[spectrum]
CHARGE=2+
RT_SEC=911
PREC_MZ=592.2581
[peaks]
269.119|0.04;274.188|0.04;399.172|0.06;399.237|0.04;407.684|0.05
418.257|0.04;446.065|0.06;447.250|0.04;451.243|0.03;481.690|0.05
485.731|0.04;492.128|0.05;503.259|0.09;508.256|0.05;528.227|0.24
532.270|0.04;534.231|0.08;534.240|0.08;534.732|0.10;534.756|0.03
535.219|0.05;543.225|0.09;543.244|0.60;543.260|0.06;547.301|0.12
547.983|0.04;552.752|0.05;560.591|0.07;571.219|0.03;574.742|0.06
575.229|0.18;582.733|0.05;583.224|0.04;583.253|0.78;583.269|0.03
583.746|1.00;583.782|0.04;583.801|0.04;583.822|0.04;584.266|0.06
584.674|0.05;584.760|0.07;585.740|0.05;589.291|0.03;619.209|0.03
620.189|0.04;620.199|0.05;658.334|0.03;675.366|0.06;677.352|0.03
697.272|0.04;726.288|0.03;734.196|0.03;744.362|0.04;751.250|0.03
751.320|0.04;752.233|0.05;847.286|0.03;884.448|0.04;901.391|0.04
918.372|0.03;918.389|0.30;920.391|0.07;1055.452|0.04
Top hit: QHY[Phospho]QMIQR (99%)
Modified residues: phosphorylation on Y3
Calculated monoisotopic mass: 1182.5005 Da
Precursor error: +0.9 ppm
Source protein: Diacylglycerol kinase zeta (DGKZ, Q13574)
Measured neutral mass: 1182.502 Da
Peak labels:
583.75  precursor-17(2+)
583.25  precursor-18(2+)
918.39  y6
528.23  y7(2+)
547.30  y4
675.37  y5
492.13  b3-17
620.19  b4-17
399.24  y3-17
1055.45  y7
658.33  y5-17

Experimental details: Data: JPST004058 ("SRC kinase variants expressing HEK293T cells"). The biological material was derived from Homo sapiens. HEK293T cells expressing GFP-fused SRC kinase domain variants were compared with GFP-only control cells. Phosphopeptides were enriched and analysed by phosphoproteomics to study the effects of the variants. Sample conditions: strain: HEK293T; material: cell lysate; extract: TiO2 phosphopeptide enrichment. Digestion of the proteins employed trypsin.